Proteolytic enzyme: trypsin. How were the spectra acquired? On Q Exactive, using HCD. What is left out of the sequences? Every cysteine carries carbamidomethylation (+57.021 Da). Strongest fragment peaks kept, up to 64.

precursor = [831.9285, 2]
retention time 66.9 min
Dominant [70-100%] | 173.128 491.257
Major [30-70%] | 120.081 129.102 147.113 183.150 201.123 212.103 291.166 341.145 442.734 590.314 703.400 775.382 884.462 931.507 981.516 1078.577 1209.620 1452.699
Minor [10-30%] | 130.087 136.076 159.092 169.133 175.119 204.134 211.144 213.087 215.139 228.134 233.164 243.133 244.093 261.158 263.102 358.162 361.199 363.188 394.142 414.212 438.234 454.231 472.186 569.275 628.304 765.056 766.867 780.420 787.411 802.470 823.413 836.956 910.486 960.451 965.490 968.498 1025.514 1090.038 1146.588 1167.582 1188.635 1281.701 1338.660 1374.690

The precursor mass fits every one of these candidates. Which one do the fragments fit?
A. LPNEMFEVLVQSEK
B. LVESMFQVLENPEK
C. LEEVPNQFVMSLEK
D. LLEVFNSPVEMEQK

Candidate A, LPNEMFEVLVQSEK. Matched b and y ion counts: 14 for A, 2 for B, 5 for C and 2 for D.

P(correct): 0.99
Labelled peaks: y9 (1078.577); y13(2+) (775.382); internal PNE (341.145); imm. F (120.081); y8 (931.507); y1-H2O (129.102); y6 (703.400); y5 (590.314); y10 (1209.620); y12 (1452.699); y1 (147.113); a2 (183.150); y3 (363.188); b4 (454.231); b2 (211.144); y7 (802.470); internal PNEM (472.186); y11 (1338.660); b8 (960.451); y1-NH3 (130.087); precursor-NH3(2+) (823.413); y13-NH3(2+) (766.867)